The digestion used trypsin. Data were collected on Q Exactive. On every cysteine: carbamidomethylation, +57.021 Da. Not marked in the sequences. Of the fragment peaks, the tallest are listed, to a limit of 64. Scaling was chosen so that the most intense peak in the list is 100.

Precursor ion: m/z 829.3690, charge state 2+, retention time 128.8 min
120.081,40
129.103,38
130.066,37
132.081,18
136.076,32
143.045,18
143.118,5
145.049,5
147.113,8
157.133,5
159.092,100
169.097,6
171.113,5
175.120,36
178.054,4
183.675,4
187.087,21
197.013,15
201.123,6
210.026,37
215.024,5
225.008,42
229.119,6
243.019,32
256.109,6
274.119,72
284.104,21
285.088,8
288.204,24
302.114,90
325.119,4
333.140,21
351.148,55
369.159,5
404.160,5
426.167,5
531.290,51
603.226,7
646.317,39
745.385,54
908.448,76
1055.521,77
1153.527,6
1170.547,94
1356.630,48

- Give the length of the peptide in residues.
  The peptide has 12 residues.

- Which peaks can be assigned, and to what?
  175.120 -> y1 +R, 288.204 -> y2 +I, 531.290 -> y4 +NE, 646.317 -> y5 +D, 745.385 -> y6 +V, 908.448 -> y7 +Y, 1055.521 -> y8 +F, 1170.547 -> y9 +D, 1356.630 -> y10 +W, 302.114 -> b2 +DW, 603.226 -> b4 +WD, 1153.527 -> y9-17, 284.104 -> b2-18, 274.119 -> a2, 426.167 -> internal DFY, 120.081 -> imm F, 136.076 -> imm Y, 159.092 -> imm W

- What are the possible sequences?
  DWWDFYVDNEIR (firm, 99%)

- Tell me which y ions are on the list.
  y1, y2, y4, y5, y6, y7, y8, y9 and y10.

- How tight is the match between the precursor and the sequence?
  The theoretical value, m/z 829.3677, yields a relative error of +1.6 ppm.